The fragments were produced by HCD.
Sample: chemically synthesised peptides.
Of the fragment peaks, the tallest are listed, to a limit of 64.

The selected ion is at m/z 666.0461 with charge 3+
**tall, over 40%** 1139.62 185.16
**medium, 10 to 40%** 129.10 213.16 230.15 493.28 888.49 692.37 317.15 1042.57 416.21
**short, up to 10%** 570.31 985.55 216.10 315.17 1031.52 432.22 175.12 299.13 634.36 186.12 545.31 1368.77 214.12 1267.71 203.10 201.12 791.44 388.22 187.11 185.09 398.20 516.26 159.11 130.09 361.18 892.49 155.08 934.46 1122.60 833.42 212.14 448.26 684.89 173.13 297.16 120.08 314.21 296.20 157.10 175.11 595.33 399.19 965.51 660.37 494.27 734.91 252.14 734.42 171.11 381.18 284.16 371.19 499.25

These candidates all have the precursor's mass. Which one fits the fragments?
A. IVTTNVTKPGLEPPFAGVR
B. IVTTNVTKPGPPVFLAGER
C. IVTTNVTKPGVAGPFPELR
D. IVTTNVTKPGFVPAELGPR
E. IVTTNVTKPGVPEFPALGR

The answer is B. Matches among the b and y ions: 15 for A, 20 for B, 15 for C, 15 for D and 15 for E.

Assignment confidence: almost certain, 99%
Assignments:
y1: 175.12
y3: 361.18
y4: 432.22
y5: 545.31
y6: 692.37
y7: 791.44
y8: 888.49
y9: 985.55
y9++: 493.28
y10: 1042.57
y11: 1139.62
y11++: 570.31
y12: 1267.71
y12++: 634.36
y13: 1368.77
y13++: 684.89
y14++: 734.42
y17++: 892.49
y17+++: 595.33
b2: 213.16
b3: 314.21
y11-NH3: 1122.60
b3-H2O: 296.20
a2: 185.16
parent-NH3+++: 660.37
internal-PG: 155.08
internal-VT-CO: 173.13
internal-TT-CO: 175.11
internal-TT-H2O: 185.09
internal-NV-CO: 186.12
internal-VT: 201.12
internal-TT: 203.10
internal-TK-H2O: 212.14
internal-NV: 214.12
internal-TN: 216.10
internal-TK: 230.15
internal-PGP: 252.14
internal-TNV-H2O: 297.16
internal-TTN-H2O: 299.13
internal-TNV: 315.17
internal-TTN: 317.15
internal-LAGE: 371.19
internal-VTTN: 416.21
internal-PGPPV: 448.26
immonium F: 120.08